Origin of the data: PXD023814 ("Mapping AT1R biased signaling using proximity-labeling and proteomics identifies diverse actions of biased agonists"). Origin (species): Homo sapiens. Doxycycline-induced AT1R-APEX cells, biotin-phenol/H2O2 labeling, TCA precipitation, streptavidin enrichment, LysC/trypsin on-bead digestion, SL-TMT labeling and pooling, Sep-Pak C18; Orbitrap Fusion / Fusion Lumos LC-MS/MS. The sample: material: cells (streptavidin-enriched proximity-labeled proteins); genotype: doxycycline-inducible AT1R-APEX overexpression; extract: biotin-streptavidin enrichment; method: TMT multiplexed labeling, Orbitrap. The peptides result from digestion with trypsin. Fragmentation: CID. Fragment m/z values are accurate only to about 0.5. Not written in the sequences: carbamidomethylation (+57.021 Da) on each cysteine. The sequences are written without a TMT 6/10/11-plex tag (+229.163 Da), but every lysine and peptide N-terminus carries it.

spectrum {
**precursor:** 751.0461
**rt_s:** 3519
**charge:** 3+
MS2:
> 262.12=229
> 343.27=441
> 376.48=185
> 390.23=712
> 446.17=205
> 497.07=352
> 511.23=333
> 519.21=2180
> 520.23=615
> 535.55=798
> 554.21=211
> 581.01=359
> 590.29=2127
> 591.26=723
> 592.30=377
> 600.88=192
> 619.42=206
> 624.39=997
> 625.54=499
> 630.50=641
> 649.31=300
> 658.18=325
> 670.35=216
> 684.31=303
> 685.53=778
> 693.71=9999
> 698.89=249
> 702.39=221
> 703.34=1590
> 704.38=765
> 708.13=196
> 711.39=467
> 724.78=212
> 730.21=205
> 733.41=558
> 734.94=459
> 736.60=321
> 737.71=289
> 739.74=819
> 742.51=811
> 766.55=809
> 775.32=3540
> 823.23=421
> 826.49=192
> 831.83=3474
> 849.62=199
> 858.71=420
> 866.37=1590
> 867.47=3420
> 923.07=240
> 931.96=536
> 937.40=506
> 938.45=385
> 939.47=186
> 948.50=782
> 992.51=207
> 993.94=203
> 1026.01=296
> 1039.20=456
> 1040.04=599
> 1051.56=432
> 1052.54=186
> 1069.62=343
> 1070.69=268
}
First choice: LPAISDQDMNAYLAEQSR
How sure: 99%
Modified residues: only the fixed ones
Theoretical neutral mass: 2250.1153 Da
Error: +0.5 ppm
Share of listed intensity explained: 63%
Bonds covered: 13 of 17
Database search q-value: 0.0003
Protein's organism: Homo sapiens
Observed mass: 2250.116 Da
Order not fixed by the main ion series: P2-A3, Q7-D8, M9-N10, S17-R18
Ion assignments: 262.12 -> y2 +SR, 390.23 -> y3 +Q, 519.21 -> y4 +E, 590.29 -> y5 +A, 703.34 -> y6 +L, 866.37 -> y7 +Y, 937.40 -> y8 +A, 343.27 -> b1 +L, 511.23 -> b3 +PA, 624.39 -> b4 +I, 711.39 -> b5 +S, 826.49 -> b6 +D, 1069.62 -> b8 +QD, 693.71 -> b11++ +MNA, 775.32 -> b12++ +Y, 831.83 -> b13++ +L, 520.23 -> y4 13C, 591.26 -> y5 13C, 625.54 -> b4 13C, 704.38 -> y6 13C, 938.45 -> y8 13C, 1070.69 -> b8 13C